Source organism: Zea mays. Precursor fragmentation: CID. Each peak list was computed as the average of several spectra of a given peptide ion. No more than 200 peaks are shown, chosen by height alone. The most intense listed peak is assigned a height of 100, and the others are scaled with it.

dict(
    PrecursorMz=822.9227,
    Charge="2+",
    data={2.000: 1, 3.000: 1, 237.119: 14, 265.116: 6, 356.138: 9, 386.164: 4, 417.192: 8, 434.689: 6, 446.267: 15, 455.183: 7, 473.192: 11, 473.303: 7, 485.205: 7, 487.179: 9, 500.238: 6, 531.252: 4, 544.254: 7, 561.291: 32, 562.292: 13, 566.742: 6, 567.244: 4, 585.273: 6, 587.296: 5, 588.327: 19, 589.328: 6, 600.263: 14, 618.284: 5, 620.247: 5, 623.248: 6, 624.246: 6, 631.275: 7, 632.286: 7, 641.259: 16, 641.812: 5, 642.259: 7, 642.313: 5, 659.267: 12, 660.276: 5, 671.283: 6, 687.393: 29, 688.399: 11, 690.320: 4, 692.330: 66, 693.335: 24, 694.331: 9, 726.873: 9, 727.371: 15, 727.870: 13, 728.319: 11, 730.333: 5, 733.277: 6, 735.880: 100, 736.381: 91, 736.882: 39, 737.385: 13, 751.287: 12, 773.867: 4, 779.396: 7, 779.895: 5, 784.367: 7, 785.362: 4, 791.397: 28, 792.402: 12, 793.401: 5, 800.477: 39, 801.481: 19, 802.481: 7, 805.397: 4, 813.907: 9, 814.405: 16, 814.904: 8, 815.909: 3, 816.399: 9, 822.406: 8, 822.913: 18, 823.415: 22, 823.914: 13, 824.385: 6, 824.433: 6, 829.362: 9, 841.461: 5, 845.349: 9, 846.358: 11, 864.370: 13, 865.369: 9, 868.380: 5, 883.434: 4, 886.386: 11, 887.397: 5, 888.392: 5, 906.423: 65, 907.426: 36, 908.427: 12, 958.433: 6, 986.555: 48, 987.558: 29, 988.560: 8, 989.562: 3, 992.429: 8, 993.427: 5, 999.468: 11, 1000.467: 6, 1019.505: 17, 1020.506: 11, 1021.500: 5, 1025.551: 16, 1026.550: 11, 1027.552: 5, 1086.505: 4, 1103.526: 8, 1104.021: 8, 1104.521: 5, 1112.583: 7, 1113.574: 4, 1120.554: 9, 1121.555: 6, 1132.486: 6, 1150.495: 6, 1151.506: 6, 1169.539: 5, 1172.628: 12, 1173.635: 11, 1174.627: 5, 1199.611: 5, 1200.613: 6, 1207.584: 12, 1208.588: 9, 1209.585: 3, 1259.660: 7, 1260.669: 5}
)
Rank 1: SSPNSWWIVDNLVK, very high, 99%
Formula: C76H113N19O22 | Monoisotopic mass: 1643.8308 Da | Explained intensity: 48%
Peak labels: b4 386.164, b5-H2O 455.183, b5 473.192, y4 473.303, internal-PNSW 485.205, y5 588.327, y5 13C 589.328, a6 631.275, b6-H2O 641.259, b6-H2O 13C 642.259, b6 659.267, b6 13C 660.276, internal-PNSWW 671.283, y6 687.393, y6 13C 688.399, y12-H2O 2+ 726.873, y12-NH3 2+ 727.371, y12-NH3 2+ 13C 727.870, y12 2+ 735.880, y12 2+ 13C 736.381, y12 2+ 13C2 736.882, y12 2+ 13C3 737.385, y13 2+ 779.396, y13 2+ 13C 779.895, internal-PNSWWI 784.367, internal-PNSWWI 13C 785.362, y7 800.477, y7 13C 801.481, y7 13C2 802.481, prec-H2O 2+ 813.907, prec-NH3 2+ 814.405, prec-NH3 2+ 13C 814.904, prec 2+ 822.913, prec 2+ 13C 823.415, prec 2+ 13C2 823.914, b7 845.349, b8 958.433, y8 986.555, y8 13C 987.558, y8 13C2 988.560, y8 13C3 989.562, y9 1172.628, y9 13C 1173.635, y9 13C2 1174.627, y10 1259.660, y10 13C 1260.669